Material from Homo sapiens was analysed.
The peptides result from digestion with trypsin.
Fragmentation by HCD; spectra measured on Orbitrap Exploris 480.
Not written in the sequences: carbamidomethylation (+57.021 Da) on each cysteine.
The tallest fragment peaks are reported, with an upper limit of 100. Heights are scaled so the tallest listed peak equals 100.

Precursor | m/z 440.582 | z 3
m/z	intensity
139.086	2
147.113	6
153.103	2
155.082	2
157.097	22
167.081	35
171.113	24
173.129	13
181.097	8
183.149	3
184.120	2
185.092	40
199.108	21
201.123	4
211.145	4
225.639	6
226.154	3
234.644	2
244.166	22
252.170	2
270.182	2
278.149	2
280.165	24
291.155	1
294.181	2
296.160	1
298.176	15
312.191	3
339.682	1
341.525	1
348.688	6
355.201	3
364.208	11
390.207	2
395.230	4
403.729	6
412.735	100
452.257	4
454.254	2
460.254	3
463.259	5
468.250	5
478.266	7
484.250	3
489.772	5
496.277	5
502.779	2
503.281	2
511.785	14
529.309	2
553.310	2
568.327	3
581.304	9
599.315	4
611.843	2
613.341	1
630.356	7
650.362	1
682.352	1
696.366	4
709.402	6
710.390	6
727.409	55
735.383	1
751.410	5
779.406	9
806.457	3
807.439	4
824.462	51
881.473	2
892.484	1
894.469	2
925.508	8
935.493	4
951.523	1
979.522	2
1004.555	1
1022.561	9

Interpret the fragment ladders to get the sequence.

The precursor's neutral mass is 1318.724 Da, given m/z 440.582 and charge 3+.

The y ladder begins at 19.018 (water plus a proton) and is read from the C-terminus:
y1 147.113: +128.095 = K
y2 244.166: +97.053 = P
y4 529.309: +285.143 = possibly E + R, or V + W
y5 630.356: +101.047 = T
y6 727.409: +97.053 = P
y7 824.462: +97.053 = P
y8 925.508: +101.046 = T
y9 1022.561: +97.053 = P
Whole peptide (MH+) minus the last y ion: 297.17 = a gap, not read here

b ladder from the N-terminus, baseline proton = 1.007:
b2 185.092: +184.085 = possibly P + S
b3 298.176: +113.084 = L/I
b4 395.230: +97.054 = P
b5 496.277: +101.047 = T

Partial sequence: <184.085>LPTPPT<285.143>PK. Mass does not tell L from I, so L stands for either.

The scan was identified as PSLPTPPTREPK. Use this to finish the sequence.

184.085 = PS (calculated 184.085)
285.143 = RE (calculated 285.144)
The peptide's calculated mass is 1318.725 Da.

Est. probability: 99%
Assignments: y1+ 147.113, y2+ 244.166, y4+ 529.309, y5+ 630.356, y6+ 727.409, y6++ 364.208, y7+ 824.462, y7++ 412.735, y8+ 925.508, y8++ 463.259, y9+ 1022.561, y9++ 511.785, y9+++ 341.525, y10++ 568.327, y11++ 611.843, b2+ 185.092, b3+ 298.176, b4+ 395.230, b5+ 496.277, y2-H2O+ 226.154, y3-H2O+ 355.201, y6-H2O+ 709.402, y6-NH3+ 710.390, y7-H2O+ 806.457, y7-NH3+ 807.439, y7-H2O++ 403.729, y8-H2O++ 454.254, y9-H2O+ 1004.555, y9-H2O++ 502.779, b2-H2O+ 167.081, b3-H2O+ 280.165, b5-H2O+ 478.266, a2+ 157.097, a3+ 270.182, internal PT-CO 171.113, internal SL-CO 173.129, internal PT-H2O 181.097, internal LP-CO 183.149, internal PT 199.108, internal SL 201.123, internal LP 211.145, internal PTP-H2O 278.149, internal LPT-H2O 294.181, internal PTP 296.160, internal LPT 312.191, internal PTRE 484.250, internal PPTRE 581.304, internal PTPPTR 650.362, y9-H2O++ M+1 503.281